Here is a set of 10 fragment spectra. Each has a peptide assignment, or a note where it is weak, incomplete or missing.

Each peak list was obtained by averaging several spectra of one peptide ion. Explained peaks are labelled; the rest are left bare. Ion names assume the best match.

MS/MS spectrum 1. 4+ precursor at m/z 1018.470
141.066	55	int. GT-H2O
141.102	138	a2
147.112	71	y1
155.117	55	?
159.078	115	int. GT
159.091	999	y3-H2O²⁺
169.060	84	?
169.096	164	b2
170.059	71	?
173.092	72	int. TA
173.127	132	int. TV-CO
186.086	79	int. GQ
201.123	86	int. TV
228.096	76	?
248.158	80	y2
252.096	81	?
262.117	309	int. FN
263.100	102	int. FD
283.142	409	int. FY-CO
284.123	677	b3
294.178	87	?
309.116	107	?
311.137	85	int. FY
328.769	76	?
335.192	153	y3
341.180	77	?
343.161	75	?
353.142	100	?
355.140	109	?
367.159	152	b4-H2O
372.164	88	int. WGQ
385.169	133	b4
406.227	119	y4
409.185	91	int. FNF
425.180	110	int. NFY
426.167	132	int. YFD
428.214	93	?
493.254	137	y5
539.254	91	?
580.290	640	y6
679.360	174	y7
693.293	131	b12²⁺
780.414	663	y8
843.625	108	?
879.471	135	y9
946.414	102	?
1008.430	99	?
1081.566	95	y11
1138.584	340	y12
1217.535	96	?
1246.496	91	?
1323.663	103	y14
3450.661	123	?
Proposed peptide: PADTATYYC[Carbamidomethyl]ARDMIFNFYFDVWGQGTTVTVSSASTK [90%]
Theoretical neutral mass: 4069.8503 Da | Bond coverage: 16 of 35 | Order not shown by the fragments: P1-A2, A5-D12, M13-W22, G23-Q24

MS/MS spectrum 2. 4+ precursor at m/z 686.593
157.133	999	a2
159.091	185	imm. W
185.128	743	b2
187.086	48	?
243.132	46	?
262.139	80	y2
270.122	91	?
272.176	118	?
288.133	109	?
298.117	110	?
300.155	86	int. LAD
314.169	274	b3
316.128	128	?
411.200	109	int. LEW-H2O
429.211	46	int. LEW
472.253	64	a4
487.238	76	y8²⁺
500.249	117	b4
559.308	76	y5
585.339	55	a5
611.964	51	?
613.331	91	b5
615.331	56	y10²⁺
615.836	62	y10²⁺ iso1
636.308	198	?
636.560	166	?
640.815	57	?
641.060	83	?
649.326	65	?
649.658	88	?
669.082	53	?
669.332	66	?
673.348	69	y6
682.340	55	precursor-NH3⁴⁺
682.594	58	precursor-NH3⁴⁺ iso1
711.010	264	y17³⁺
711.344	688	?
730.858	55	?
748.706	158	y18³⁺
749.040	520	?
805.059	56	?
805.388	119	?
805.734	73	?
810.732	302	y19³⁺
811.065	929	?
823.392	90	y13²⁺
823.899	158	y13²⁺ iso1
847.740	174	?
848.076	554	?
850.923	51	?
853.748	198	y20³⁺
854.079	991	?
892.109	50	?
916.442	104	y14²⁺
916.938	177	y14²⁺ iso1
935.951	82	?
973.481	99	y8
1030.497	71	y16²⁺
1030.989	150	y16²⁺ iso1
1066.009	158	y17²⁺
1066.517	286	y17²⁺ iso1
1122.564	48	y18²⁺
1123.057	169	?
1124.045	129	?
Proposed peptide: ALEWLADIWWDDKKHYNPSLKD [99%]
Theoretical neutral mass: 2742.3442 Da | Bond coverage: 12 of 21 | Order not shown by the fragments: A1-L2, D7-I8, W10-D12, H15-Y16, P18-L20, K21-D22

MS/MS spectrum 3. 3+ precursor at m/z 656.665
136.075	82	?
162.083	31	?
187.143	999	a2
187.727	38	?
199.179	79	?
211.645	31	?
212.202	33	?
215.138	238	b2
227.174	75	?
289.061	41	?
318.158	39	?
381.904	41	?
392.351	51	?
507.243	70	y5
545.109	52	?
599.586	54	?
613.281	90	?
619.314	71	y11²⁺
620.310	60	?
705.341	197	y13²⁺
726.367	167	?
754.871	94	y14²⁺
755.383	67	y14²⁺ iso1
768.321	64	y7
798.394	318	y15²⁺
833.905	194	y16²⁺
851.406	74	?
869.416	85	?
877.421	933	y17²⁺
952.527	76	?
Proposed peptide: TLSASVGDRVTITC[Carbamidomethyl]SASSR [90%]
Theoretical neutral mass: 1966.9742 Da | Bond coverage: 8 of 18 | Order not shown by the fragments: T1-L2, G7-D8, R9-I12, T13-C14, S15-R19

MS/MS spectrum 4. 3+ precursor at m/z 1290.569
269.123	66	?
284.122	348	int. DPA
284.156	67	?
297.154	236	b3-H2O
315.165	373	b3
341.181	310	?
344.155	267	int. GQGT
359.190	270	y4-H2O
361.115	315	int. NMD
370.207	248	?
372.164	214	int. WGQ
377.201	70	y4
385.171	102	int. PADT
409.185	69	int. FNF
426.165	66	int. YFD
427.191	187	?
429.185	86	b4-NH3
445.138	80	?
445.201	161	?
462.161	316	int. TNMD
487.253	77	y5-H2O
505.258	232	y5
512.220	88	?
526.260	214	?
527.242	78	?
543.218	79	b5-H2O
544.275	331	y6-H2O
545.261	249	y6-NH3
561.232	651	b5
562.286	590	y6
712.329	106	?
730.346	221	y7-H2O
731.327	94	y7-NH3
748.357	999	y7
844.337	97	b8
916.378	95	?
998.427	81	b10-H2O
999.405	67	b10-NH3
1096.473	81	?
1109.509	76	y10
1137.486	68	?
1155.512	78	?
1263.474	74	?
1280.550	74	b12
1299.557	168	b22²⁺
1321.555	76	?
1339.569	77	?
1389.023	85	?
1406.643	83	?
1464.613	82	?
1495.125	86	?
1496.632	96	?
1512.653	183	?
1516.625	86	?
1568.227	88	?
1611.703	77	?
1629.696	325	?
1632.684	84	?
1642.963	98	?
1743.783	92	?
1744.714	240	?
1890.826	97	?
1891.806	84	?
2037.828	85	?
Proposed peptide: VTNMDPADTATYYC[Carbamidomethyl]ARDMIFNFYFDVWGQGTTV [90%]
Theoretical neutral mass: 3868.6848 Da | Bond coverage: 10 of 32 | Order not shown by the fragments: V1-N3, M4-D5, P6-D8, T9-Y12, Y13-F22, F24-V26, G30-V33

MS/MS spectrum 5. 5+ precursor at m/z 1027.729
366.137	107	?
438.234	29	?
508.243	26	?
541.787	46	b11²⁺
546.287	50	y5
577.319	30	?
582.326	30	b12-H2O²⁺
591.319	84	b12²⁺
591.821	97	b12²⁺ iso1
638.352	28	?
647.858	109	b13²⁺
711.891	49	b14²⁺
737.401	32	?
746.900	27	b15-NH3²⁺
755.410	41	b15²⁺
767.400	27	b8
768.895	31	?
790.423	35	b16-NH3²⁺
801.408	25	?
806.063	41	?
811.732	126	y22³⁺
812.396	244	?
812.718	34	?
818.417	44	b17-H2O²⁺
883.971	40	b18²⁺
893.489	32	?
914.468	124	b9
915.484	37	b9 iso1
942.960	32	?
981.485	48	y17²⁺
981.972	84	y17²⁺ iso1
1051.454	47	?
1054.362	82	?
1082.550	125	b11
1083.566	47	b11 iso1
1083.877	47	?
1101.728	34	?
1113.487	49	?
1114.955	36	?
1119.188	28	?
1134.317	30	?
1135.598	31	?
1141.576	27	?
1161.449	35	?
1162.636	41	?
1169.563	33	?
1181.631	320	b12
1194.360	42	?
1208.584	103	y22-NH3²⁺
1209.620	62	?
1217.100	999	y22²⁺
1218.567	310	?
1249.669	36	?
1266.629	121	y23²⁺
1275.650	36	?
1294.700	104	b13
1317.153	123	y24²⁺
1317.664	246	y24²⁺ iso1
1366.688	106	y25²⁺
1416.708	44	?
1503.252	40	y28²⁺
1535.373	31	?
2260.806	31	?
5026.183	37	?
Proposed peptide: ALTSGVHTFPAVLQSSGLYSLSSVVTVPSSSLGTQTYIC[Carbamidomethyl]NVNHKPSNTK [90%]
Theoretical neutral mass: 5133.6081 Da | Bond coverage: 15 of 48 | Order not shown by the fragments: A1-T8, P10-A11, S16-L18, Y19-L21, S22-V24, P28-L32, G33-K44, P45-K49

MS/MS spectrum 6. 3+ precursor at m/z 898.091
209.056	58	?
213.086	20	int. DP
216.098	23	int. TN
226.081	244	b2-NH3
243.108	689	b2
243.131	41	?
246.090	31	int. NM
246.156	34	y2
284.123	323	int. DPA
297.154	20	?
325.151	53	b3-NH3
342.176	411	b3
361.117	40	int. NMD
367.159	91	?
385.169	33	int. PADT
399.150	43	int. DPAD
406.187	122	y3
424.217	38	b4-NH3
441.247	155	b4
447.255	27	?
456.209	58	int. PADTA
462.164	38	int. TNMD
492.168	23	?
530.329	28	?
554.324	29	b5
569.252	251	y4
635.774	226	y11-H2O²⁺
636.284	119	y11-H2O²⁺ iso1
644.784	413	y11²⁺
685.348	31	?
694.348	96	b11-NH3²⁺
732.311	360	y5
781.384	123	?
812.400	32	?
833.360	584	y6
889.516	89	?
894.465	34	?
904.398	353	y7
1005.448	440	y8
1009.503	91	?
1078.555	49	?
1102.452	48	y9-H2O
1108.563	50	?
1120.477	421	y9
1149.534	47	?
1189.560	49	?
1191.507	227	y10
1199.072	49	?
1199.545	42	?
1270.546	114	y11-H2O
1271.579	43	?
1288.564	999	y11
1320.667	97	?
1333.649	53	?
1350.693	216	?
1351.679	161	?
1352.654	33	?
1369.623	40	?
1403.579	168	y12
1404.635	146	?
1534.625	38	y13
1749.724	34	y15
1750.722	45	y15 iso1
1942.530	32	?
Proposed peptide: NQVVLK[Hex]VTNMDPADTATYYC[Carbamidomethyl]AR [99%]
Theoretical neutral mass: 2691.2520 Da | Bond coverage: 17 of 21 | Order not shown by the fragments: N1-Q2, K6-V7, T8-N9, A21-R22

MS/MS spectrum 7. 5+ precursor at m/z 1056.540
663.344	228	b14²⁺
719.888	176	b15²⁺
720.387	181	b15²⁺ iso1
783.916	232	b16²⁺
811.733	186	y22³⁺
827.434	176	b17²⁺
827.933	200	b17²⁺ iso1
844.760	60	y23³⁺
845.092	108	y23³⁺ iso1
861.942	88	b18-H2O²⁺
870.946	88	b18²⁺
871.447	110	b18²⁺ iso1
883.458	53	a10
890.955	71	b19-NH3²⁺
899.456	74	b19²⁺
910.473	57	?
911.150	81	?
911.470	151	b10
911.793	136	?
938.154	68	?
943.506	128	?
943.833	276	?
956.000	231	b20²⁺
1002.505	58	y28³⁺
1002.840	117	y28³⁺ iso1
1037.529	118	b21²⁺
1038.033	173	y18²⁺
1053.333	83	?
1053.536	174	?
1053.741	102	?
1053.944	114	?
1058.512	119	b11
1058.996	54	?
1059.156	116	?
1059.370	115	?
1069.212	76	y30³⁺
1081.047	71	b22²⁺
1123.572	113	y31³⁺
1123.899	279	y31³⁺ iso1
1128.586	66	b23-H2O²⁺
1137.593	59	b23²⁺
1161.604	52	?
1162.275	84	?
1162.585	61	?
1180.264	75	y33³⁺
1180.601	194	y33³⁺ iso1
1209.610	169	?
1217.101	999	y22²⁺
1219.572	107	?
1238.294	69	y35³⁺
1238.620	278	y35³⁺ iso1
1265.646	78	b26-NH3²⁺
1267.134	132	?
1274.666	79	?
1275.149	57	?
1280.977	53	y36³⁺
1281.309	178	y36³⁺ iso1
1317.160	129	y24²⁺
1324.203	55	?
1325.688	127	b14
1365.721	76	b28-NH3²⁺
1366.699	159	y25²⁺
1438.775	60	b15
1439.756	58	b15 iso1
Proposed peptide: SGALTSGVHTFPAVLQSSGLYSLSSVVTVPSSSLGTQTYIC[Carbamidomethyl]NVNHKPSNTK [90%]
Theoretical neutral mass: 5277.6616 Da | Bond coverage: 17 of 50 | Order not shown by the fragments: S1-T10, P12-V14, S24-V26, P30-S33, L34-K51

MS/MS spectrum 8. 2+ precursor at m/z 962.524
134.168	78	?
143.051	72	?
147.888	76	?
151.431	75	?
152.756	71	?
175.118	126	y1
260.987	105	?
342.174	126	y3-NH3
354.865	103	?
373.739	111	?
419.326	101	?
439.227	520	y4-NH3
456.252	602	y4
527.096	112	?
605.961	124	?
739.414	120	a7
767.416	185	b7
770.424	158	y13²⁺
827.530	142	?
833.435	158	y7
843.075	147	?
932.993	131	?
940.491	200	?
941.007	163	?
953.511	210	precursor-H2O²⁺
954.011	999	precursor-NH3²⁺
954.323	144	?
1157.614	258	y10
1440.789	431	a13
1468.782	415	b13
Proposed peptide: AKGQPREPQVYTLPPSR [90%]
Theoretical neutral mass: 1923.0326 Da | Bond coverage: 5 of 16 | Order not shown by the fragments: A1-Q4, P5-E7, P8-V10, Y11-L13, P14-S16

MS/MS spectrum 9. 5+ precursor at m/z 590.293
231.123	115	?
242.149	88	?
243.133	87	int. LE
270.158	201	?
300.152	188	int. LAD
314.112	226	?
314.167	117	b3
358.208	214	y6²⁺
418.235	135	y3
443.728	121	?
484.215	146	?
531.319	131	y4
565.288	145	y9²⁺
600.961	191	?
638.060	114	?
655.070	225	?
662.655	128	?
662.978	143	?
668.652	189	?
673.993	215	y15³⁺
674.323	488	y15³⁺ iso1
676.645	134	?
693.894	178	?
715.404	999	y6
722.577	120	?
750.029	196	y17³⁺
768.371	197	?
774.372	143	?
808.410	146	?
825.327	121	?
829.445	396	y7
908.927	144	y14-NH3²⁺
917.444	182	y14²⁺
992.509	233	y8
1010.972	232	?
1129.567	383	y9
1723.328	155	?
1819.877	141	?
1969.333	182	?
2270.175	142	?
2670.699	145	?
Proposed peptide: ALEW[Oxidation]LADIWW[Oxidation]DDK[Oxidation]KHYNPSLKDR [45%]; alternatively ALEWLADIW[Oxidation]W[Oxidation]DDK[Oxidation]KHYNPSLKDR [45%]; alternatively none of these [10%]

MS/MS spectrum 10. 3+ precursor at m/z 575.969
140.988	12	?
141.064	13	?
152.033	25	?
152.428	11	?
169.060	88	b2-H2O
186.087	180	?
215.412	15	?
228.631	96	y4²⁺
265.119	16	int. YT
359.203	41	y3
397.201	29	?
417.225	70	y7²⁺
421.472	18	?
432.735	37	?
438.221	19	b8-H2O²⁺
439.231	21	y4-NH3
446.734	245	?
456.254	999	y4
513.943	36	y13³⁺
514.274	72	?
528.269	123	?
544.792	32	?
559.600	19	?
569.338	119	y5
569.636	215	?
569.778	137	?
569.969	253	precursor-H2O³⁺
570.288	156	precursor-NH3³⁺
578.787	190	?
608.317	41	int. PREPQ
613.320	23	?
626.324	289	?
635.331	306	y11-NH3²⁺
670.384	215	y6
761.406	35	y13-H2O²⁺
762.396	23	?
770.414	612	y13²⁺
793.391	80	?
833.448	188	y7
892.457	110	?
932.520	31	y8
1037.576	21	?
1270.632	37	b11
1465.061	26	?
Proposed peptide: GQ[Deamidated]PREPQVYTLPPSR [60%]; alternatively GQPREPQ[Deamidated]VYTLPPSR [30%]; alternatively GQPR[Deamidated]EPQVYTLPPSR [5%]

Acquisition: Fragmented by HCD.